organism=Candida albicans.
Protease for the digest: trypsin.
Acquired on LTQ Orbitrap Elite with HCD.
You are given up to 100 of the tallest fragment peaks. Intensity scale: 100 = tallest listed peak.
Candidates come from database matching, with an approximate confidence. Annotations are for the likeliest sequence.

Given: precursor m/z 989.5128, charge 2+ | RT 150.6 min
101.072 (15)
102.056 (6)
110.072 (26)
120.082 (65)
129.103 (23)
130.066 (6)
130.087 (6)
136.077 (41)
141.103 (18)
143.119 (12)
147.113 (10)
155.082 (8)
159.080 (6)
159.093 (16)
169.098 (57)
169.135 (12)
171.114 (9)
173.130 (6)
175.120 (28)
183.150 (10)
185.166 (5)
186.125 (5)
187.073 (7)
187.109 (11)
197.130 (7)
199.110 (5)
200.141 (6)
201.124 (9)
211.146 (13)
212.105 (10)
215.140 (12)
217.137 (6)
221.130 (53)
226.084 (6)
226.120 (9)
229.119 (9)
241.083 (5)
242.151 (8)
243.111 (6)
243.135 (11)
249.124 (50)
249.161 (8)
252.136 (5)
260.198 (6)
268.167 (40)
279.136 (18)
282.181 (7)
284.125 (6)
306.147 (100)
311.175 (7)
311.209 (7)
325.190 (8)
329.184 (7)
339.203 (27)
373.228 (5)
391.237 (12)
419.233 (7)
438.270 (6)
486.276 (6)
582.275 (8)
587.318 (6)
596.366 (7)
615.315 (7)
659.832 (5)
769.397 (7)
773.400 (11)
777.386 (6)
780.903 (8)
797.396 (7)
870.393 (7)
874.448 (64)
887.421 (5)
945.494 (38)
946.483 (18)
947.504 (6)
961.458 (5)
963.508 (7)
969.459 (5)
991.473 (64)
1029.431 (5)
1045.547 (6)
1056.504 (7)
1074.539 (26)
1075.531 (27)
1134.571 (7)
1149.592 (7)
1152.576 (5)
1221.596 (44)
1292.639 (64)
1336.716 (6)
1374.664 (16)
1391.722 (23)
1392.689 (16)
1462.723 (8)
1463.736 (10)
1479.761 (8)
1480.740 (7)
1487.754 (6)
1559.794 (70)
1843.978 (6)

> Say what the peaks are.
* 175.120 = y1 +R
* 777.386 = y7
* 874.448 = y8 +P
* 945.494 = y9 +A
* 1074.539 = y10 +E
* 1221.596 = y11 +F
* 1292.639 = y12 +A
* 1391.722 = y13 +V
* 1462.723 = y14 +A
* 1559.794 = y15 +P
* 249.124 = b2 +TF
* 306.147 = b3 +G
* 419.233 = b4 +L
* 587.318 = b6 +PA
* 1056.504 = y10-H2O
* 1374.664 = y13-NH3
* 221.130 = a2
* 391.237 = a4
* 141.103 = PA-CO internal
* 143.119 = GL-CO internal
* 155.082 = PG internal
* 169.098 = PA internal
* 171.114 = GL internal
* 183.150 = LP-CO internal
* 187.073 = GE internal
* 211.146 = LP internal
* 226.120 = APG internal
* 242.151 = AVA internal
* 268.167 = GLP internal
* 282.181 = LPA internal
* 284.125 = PGE internal
* 339.203 = GLPA internal
* 486.276 = PAVAF internal
* 615.315 = PAVAFE internal
* 102.056 = immonium E
* 120.082 = immonium F
* 1463.736 = y14 M+1

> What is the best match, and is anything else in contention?
TFGLPAVAFEAPGEMLATR
Confidence in the match: 99%
Other possibilities: none

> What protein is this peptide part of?
Putative lipase ATG15 (ATG15, Q5A4N0), residues 376 to 394.

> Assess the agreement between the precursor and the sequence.
Theoretical m/z 989.5088; mass error +4.1 ppm.

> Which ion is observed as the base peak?
m/z 306.147 is identified as b3, representing the first 3 residues (TFG), charge 1+.

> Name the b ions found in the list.
b2, b3, b4 and b6.